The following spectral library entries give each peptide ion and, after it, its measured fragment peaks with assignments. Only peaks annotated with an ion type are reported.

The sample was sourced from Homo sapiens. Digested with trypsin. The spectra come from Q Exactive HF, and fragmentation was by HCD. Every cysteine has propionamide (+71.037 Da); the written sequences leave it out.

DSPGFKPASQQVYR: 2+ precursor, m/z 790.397
m/z:120.081 | height:6 | assignment:F immonium
m/z:136.076 | height:3 | assignment:Y immonium
m/z:155.082 | height:9 | assignment:int PG
m/z:175.119 | height:10 | assignment:y1
m/z:276.171 | height:7 | assignment:int FK
m/z:282.110 | height:2 | assignment:b3-H2O
m/z:302.150 | height:15 | assignment:int PGF
m/z:333.193 | height:2 | assignment:int GFK
m/z:338.183 | height:2 | assignment:y2
m/z:339.130 | height:3 | assignment:b4-H2O
m/z:357.141 | height:9 | assignment:b4
m/z:420.222 | height:2 | assignment:y3-NH3
m/z:430.245 | height:18 | assignment:int PGFK
m/z:474.749 | height:2 | assignment:y8^2
m/z:476.214 | height:4 | assignment:a5
m/z:486.196 | height:4 | assignment:b5-H2O
m/z:504.209 | height:6 | assignment:b5
m/z:538.798 | height:7 | assignment:y9^2
m/z:689.366 | height:31 | assignment:y12^2
m/z:732.884 | height:12 | assignment:y13^2
m/z:733.384 | height:13 | assignment:y13^2 iso1
m/z:780.412 | height:3 | assignment:y6
m/z:781.396 | height:7 | assignment:parent-H2O^2
m/z:781.893 | height:11 | assignment:parent-NH3^2
m/z:851.435 | height:4 | assignment:y7
m/z:931.463 | height:3 | assignment:y8-NH3
m/z:948.490 | height:100 | assignment:y8
m/z:1076.586 | height:15 | assignment:y9
m/z:1143.536 | height:2 | assignment:b11
m/z:1223.645 | height:2 | assignment:y10
m/z:1280.670 | height:6 | assignment:y11
Confidence in the match: very high